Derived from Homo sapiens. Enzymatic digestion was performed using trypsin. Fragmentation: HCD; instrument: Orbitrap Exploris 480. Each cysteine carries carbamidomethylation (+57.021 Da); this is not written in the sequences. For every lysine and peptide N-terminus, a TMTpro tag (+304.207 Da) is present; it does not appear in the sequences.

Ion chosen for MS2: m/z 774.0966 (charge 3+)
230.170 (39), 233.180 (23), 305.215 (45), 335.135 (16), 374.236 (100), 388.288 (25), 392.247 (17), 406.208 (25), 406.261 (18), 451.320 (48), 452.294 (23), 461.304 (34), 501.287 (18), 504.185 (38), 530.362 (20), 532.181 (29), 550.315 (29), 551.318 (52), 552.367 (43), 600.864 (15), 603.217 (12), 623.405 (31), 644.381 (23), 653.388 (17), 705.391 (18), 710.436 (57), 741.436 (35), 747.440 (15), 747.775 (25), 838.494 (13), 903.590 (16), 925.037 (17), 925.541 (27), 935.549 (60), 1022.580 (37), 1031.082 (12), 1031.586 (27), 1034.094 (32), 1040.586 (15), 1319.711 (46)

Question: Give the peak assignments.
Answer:
451.32 → y1 +K
552.37 → y2 +T
623.41 → y3 +A
710.44 → y4 +S
838.49 → y5 +Q
935.55 → y6 +P
1022.58 → y7 +S
1319.71 → y10 +PAE
925.04 → y12^2 +PK
501.29 → b3^2 +S[Phospho]PK
903.59 → b3-H3PO4
452.29 → b3-H3PO4^2
600.86 → b6-H3PO4^2
644.38 → b7-H3PO4^2
741.44 → p-H3PO4^3
530.36 → internal-PK
305.22 → whole tag
925.54 → y12^2 isotope

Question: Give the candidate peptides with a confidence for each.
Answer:
* S[Phospho]PKPAESPQSATK, 99%

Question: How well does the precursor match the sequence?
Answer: Error in ppm: +1.0 (calculated m/z 774.0958).

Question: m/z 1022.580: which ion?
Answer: The annotation at m/z 1022.580 is y7, which stands for the last 7 residues (SPQSATK), charge 1+.

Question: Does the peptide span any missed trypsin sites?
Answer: The peptide contains none.